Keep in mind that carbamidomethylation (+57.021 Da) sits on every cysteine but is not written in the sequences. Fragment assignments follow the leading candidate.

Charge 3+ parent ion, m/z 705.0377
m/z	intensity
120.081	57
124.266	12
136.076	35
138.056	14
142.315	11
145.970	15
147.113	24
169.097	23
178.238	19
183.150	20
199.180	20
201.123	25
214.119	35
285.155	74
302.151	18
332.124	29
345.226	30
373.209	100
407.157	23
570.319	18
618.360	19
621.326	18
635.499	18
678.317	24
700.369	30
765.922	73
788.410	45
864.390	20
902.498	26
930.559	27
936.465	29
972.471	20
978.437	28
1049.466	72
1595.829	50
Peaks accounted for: [(147.113, "y1+ +K"), (373.209, "y3+ +PE"), (972.471, "y9+"), (214.119, "b2+ +VN"), (285.155, "b3+ +A"), (302.151, "int PGF"), (120.081, "immonium F")]
Putative IDs:
* VNAILPGFIDTPM[+15.9949]ANAVPEK, highly likely
Molecular formula: C95H153N23O29S
Error: -0.6 ppm
Intensity explained: 30%
Cleavages seen: 5 of 19
Observed mass: 2112.091 Da

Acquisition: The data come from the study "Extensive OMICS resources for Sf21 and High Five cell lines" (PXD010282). Organisms in this study: Spodoptera frugiperda and Trichoplusia ni. The sample: strain: High Five; material: cells; extract: tryptic peptides, high pH reversed-phase prefractionated; method: MaxQuant Andromeda peak list, HCD FTMS. Digestion enzyme: trypsin. The peak lists were processed by MaxQuant, which moves fragments of known charge to their 1+ m/z.